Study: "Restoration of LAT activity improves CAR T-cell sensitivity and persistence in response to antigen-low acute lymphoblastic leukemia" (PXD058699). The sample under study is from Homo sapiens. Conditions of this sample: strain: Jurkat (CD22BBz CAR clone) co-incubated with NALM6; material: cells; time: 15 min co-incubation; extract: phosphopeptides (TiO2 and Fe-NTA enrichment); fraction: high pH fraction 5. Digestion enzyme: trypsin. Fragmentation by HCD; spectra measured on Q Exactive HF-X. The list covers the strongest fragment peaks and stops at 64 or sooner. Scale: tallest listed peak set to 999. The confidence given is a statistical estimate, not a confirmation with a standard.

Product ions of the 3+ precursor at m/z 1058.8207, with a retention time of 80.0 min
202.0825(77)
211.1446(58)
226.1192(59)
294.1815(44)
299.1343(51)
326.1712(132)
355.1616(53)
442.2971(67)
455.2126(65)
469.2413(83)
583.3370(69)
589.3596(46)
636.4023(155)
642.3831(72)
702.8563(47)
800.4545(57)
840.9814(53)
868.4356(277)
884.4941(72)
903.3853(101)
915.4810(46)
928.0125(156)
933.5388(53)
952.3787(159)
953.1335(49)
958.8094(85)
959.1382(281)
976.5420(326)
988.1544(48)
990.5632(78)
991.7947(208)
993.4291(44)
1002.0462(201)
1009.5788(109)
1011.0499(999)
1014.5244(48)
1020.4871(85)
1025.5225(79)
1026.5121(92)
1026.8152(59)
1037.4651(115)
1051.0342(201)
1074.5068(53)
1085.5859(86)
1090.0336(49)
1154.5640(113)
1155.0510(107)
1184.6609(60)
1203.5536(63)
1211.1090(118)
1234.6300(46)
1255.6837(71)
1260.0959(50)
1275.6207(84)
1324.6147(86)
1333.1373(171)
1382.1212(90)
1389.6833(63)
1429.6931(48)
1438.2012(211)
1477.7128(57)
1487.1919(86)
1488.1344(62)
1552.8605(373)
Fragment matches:
ion	m/z
y7+	868.4356
y12++	702.8563
y18++	1074.5068
y20++	1203.5536
y21++	1260.0959
y22++	1324.6147
y23++	1382.1212
y25++	1487.1919
y25+++	991.7947
b2+	202.0825
b3+	299.1343
y17-NH3++	1037.4651
y18-H3PO4++	1025.5225
y19-H3PO4++	1090.0336
y20-H3PO4++	1154.5640
y21-H3PO4++	1211.1090
y22-H3PO4++	1275.6207
y23-H3PO4++	1333.1373
y24-H3PO4++	1389.6833
y25-H3PO4++	1438.2012
int(PLD)	326.1712
int(PQE)	355.1616
int(PLDE)	455.2126
Call: NSPLDELEEGEIR(+6)S(ph)DSETSK(+4)PQESFEK(+4)
Posterior probability: 55%
Other candidates: NSPLDELEEGEIR(+6)SDSETS(ph)K(+4)PQESFEK(+4) - 15%; NSPLDELEEGEIR(+6)SDS(ph)ETSK(+4)PQESFEK(+4) - 10%; NSPLDELEEGEIR(+6)SDSET(ph)SK(+4)PQESFEK(+4) - 5%
Protein: CASP8-associated protein 2 (CASP8AP2, Q9UKL3)
Protein positions: 927-953